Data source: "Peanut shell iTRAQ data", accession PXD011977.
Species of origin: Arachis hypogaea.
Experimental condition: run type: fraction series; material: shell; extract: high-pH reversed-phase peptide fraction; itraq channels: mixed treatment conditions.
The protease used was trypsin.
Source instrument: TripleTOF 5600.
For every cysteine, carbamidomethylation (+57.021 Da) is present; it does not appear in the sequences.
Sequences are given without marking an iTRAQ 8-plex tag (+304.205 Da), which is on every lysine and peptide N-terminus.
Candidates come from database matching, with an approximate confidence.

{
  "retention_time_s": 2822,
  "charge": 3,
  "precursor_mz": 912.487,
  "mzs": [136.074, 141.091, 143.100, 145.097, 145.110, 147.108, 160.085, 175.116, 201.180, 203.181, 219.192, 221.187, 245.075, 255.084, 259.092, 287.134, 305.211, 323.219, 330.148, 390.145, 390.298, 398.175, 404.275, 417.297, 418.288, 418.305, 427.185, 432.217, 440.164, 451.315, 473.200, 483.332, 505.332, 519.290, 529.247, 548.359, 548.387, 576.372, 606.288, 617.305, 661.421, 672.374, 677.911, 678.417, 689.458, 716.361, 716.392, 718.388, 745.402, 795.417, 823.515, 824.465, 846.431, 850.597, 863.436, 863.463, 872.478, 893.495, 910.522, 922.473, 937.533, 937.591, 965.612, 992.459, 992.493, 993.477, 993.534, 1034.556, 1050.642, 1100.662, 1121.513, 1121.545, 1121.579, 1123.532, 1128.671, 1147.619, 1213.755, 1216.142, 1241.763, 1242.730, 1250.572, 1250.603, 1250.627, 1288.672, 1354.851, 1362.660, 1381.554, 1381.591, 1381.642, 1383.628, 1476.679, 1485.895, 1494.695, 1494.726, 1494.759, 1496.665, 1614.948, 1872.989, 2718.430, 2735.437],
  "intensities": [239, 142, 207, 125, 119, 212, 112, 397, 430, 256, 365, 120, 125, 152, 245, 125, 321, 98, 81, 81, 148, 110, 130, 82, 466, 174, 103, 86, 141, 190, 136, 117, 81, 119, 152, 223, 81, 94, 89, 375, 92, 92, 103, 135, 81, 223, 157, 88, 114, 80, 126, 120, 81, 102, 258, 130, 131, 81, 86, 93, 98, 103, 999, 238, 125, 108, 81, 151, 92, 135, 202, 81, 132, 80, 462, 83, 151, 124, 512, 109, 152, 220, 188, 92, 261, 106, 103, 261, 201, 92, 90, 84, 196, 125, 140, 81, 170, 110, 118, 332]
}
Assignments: 175.116 is y1 +R; 432.217 is y3 +QE; 617.305 is y5 +AN; 716.361 is y6 +V; 863.436 is y7 +F; 992.493 is y8 +E; 1121.513 is y9 +E; 1250.572 is y10 +E; 1381.591 is y11 +M; 1494.695 is y12 +L; 418.288 is b1 +I; 850.597 is b2 +K; 965.612 is b3 +D; 1128.671 is b4 +Y; 1241.763 is b5 +L; 1354.851 is b6 +L; 1485.895 is b7 +M; 1614.948 is b8 +E; 872.478 is b9(2+) +E; 1872.989 is b10 +E; 287.134 is y2-17; 1476.679 is y12-18; 417.297 is b2-17(2+); 390.298 is a1; 2735.437 is precursor; 136.074 is immonium Y; 305.211 is intact tag
Top hit: IKDYLLMEEEFVANQER
Certainty: secure
Not ruled out: none close
PTMs: only the fixed ones
Molecular formula: C108[13C]14H195N29[15N]2O37S
Calculated mass: 2734.4461 Da
Backbone bonds with an ion: 14 of 16
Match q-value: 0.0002
Measured neutral mass: 2734.439 Da
Order not fixed by the main ion series: A13-N14, Q15-E16